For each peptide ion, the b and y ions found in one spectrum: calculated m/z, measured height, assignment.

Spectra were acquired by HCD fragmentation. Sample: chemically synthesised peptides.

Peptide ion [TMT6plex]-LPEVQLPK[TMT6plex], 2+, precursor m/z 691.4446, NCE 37
343.254	619	b1+
376.276	110	y1+
440.307	10	b2+
473.328	999	y2+
520.321	20	y7++
569.350	130	b3+
586.413	160	y3+
668.418	90	b4+
714.471	80	y4+
796.477	200	b5+
813.540	70	y5+
909.561	110	b6+
942.582	20	y6+
1039.635	300	y7+

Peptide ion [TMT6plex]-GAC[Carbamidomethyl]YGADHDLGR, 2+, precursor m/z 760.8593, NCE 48
175.119	709	y1+
232.140	150	y2+
287.192	270	b1+
345.224	999	y3+
358.229	260	b2+
460.251	60	y4+
518.259	330	b3+
531.237	40	b8++
588.751	40	b9++
597.310	320	y5+
681.323	100	b4+
712.337	20	y6+
738.344	190	b5+
809.381	70	b6+
840.396	30	y8+
924.408	320	b7+

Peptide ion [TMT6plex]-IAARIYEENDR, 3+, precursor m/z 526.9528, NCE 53
175.119	999	y1+
290.146	70	y2+
321.218	200	b4++
343.254	519	b1+
377.760	20	b5++
404.189	130	y3+
414.291	579	b2+
459.292	20	b6++
485.328	250	b3+
523.813	30	b7++
533.231	110	y4+
662.274	60	y5+
825.337	70	y6+
938.421	30	y7+

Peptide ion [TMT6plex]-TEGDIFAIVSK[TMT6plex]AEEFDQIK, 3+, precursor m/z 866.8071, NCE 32
147.113	304	y1+
260.197	174	y2+
331.218	87	b1+
388.255	87	y3+
460.260	87	b2+
503.282	87	y4+
632.309	608	b4+
650.351	130	y5+
668.869	43	y9++
712.385	43	y10++
745.393	608	b5+
761.919	43	y11++
779.393	43	y6+
810.474	391	b11++
818.461	43	y12++
845.993	217	b12++
892.461	391	b6+
908.436	43	y7+
910.514	348	b13++
963.498	695	b7+
975.035	434	b14++
979.473	87	y8+
984.056	43	y15++
1048.569	174	b15++
1070.080	43	y17++
1076.583	304	b8+
1106.083	999	b16++
1134.602	87	y18++
1170.112	608	b17++
1175.651	174	b9+
1226.654	174	b18++
1262.683	43	b10+
1336.731	43	y9+
1423.763	87	y10+
1522.831	43	y11+

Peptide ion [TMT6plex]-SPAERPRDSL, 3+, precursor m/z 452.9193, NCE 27
132.102	320	y1+
219.134	200	y2+
294.161	200	y5++
317.202	520	b1+
372.212	799	y6++
385.722	680	b5++
485.292	799	b3+
520.778	200	y9++
587.315	999	y5+
614.335	680	b4+